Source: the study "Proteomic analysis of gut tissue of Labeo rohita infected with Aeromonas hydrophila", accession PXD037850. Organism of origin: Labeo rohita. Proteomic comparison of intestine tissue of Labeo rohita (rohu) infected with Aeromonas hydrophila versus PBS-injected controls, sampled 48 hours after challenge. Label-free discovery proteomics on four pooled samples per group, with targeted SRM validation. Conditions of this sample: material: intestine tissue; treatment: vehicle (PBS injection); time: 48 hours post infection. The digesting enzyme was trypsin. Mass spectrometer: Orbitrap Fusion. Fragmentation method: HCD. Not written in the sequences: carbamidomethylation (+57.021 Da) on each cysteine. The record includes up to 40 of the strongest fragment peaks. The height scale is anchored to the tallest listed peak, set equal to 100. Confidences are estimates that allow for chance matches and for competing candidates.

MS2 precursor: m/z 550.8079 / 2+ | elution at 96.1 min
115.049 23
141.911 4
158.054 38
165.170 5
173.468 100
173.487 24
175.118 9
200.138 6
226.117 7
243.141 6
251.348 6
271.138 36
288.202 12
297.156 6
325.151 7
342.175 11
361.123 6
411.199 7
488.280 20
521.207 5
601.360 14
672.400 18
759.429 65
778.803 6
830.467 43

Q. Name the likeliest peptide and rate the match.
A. [+43.0058]-NLASALAELR
Probability: 0.85

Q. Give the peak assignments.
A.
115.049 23 unassigned
141.911 4 unassigned
158.054 38 b1
165.170 5 unassigned
173.468 100 unassigned
173.487 24 unassigned
175.118 9 y1
200.138 6 unassigned
226.117 7 unassigned
243.141 6 a2
251.348 6 unassigned
271.138 36 b2
288.202 12 y2
297.156 6 unassigned
325.151 7 b3-NH3
342.175 11 b3
361.123 6 unassigned
411.199 7 b4-H2O
488.280 20 y4
521.207 5 unassigned
601.360 14 y5
672.400 18 y6
759.429 65 y7
778.803 6 unassigned
830.467 43 y8

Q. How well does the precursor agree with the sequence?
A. The error is +2.4 ppm relative to the theoretical m/z of 550.8066.

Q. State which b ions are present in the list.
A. b1, b2 and b3.